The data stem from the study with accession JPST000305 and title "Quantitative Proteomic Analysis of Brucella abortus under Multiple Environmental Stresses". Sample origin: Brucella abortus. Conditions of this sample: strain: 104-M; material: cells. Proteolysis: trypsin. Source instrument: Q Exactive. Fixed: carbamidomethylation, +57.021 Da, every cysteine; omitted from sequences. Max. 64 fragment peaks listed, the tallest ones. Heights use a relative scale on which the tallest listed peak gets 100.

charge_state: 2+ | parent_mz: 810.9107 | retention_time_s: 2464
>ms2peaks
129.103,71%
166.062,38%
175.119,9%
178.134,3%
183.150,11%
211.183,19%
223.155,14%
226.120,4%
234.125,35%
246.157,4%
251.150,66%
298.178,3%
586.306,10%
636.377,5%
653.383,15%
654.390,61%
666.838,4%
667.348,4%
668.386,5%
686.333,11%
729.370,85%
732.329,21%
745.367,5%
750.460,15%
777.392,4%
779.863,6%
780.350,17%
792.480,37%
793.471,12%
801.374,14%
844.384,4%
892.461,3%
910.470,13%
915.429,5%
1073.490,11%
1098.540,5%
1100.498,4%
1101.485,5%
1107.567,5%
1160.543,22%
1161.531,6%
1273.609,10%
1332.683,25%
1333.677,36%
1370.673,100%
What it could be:
#1 IHPLSSAADPAWEAR: 99%
Elemental formula: C72H109N21O22; Calculated mass: 1619.8056 Da; Bonds covered: 9 of 14; Protein's organism: Brucella abortus; Measured neutral mass: 1619.807 Da; Cleavage: one end was not made by the enzyme; Residues the ladder does not order: I1-H2, S6-A7, P10-E13
Interpreted peaks: 175.119 [y1], 246.157 [y2], 729.370 [y6], 844.384 [y7], 915.429 [y8], 1073.490 [y10], 1160.543 [y11], 1273.609 [y12], 1370.673 [y13], 251.150 [b2], 892.461 [b9], 745.367 [y14-H2O^2], 223.155 [a2], 298.178 [internal-PLS]